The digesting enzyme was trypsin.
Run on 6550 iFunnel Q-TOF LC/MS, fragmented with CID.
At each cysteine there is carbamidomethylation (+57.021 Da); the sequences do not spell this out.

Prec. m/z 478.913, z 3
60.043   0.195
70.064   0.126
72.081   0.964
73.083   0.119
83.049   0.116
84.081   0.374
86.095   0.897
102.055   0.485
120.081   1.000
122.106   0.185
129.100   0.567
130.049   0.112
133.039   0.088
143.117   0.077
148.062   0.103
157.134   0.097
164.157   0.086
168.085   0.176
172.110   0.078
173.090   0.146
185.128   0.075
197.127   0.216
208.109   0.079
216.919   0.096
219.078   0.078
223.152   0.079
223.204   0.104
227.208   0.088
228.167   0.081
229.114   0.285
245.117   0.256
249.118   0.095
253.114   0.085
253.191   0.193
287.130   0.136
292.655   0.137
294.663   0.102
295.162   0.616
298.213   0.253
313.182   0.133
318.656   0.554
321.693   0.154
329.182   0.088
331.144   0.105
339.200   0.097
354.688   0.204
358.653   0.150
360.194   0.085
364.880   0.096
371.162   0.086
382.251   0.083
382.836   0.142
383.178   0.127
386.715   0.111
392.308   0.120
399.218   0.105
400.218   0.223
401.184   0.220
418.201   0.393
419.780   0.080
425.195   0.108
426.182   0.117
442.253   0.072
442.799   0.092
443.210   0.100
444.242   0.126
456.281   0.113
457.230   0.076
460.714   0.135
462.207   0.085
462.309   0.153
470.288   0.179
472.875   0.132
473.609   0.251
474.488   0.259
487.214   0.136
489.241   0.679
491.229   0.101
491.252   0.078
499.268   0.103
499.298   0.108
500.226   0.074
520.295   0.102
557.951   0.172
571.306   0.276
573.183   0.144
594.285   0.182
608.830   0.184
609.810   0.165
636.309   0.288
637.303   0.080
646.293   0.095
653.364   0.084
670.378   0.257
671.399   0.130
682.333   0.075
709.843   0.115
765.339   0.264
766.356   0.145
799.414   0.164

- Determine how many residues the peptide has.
  The peptide is 12 residues long.

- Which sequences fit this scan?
  VKVDEVEFANER
Certainty: 0.99

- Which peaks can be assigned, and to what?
  418.201 is y3 +NER, 489.241 is y4 +A, 636.309 is y5 +F, 318.656 is y5²⁺, 765.339 is y6 +E, 383.178 is y6²⁺, 228.167 is b2 +VK, 571.306 is b5 +VDE, 670.378 is b6 +V, 799.414 is b7 +E, 400.218 is b7²⁺, 287.130 is y2-NH3, 401.184 is y3-NH3, 443.210 is internal-VDEV, 72.081 is V immonium, 84.081 is K-NH3 immonium, 102.055 is E immonium, 120.081 is F immonium, 73.083 is V immonium isotope

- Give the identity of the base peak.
  Ion F immonium is the peak at m/z 120.081: the immonium ion of phenylalanine.